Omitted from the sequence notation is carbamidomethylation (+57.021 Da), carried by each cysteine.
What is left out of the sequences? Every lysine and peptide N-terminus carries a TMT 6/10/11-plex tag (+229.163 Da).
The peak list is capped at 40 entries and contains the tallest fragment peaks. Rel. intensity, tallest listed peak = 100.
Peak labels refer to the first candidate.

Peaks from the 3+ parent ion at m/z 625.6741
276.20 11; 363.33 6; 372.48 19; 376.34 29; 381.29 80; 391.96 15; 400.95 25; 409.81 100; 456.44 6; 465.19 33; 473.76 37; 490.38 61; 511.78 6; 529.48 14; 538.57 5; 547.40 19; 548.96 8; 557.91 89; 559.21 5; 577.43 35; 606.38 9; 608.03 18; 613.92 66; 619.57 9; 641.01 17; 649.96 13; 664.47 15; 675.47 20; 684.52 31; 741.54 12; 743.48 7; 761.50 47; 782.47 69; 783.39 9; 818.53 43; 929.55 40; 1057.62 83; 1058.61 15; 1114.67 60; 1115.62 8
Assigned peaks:
376.34  y1+
490.38  y2+
577.43  y3+
664.47  y4+
761.50  y5+
381.29  y5++
818.53  y6+
409.81  y6++
473.76  y7++
547.40  y8++
619.57  b3+
782.47  b4+
391.96  b4++
929.55  b5+
1057.62  b6+
529.48  b6++
1114.67  b7+
557.91  b7++
606.38  b8++
649.96  b9++
743.48  y5-H2O+
400.95  y6-H2O++
538.57  y8-H2O++
548.96  b7-H2O++
641.01  b9-H2O++
684.52  b10-H2O++
783.39  b4+ M+1
1058.61  b6+ M+1
1115.62  b7+ M+1
Ranked matches: {"FELYFQGPSSNK": 0.99}
Modifications: only the fixed ones | Elemental formula: C82[13C]8H133N17[15N]2O24 | Theoretical neutral mass: 1873.9980 Da | Precursor error: +1.3 ppm | Cleavages seen: 9 of 11 | Protein: DNA replication licensing factor MCM7 (MCM7, P33993)

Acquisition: The material is from Homo sapiens. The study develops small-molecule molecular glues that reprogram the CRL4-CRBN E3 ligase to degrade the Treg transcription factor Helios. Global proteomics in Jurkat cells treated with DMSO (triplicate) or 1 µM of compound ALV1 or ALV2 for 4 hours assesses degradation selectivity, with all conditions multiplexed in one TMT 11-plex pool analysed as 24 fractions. The enzyme used for digestion was trypsin. Fragment spectra were generated by CID and measured on Orbitrap Fusion Lumos. The fragment scans are low resolution (about ±0.5 m/z).